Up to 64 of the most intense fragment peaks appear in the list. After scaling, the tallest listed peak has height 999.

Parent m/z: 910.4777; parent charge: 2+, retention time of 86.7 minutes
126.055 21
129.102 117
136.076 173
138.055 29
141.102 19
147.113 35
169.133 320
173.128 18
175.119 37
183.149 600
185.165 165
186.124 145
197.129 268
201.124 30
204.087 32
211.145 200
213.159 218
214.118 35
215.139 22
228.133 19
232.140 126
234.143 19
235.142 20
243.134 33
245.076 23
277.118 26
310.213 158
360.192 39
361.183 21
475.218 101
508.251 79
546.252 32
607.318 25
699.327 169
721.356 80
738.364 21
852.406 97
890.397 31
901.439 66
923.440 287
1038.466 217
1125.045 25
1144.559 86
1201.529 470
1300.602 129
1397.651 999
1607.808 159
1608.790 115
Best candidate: IVPIPVYDAMNVFEGR
Estimated probability: 99%
PTMs: none; Chemical formula: C84H130N20O23S; Precursor error: +3.8 ppm; Share of listed intensity explained: 85%; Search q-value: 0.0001; Species: Dreissena polymorpha; Observed mass: 1818.941 Da; Stretches of unproven order: I1-V2
Peak identities: 136.076 is Y immonium, 169.133 is int(VP-CO), 175.119 is y1, 183.149 is int(PI-CO), 185.165 is a2, 186.124 is int(NV-CO), 197.129 is int(VP), 211.145 is int(PI), 213.159 is b2, 214.118 is int(NV), 232.140 is y2, 277.118 is int(FE), 310.213 is b3, 360.192 is int(PVY), 361.183 is y3, 475.218 is int(PVYD), 508.251 is y4, 546.252 is int(PVYDA), 607.318 is y5, 699.327 is y12 2+, 721.356 is y6, 852.406 is y7, 923.440 is y8, 1038.466 is y9, 1201.529 is y10, 1300.602 is y11, 1397.651 is y12

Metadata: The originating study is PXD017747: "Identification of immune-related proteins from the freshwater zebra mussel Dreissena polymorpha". Source organism: Dreissena polymorpha. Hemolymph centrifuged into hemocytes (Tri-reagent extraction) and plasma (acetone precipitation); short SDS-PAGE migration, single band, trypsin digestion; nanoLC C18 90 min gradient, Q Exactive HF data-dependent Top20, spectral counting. Protein digestion was performed with trypsin. Instrument: Q Exactive HF.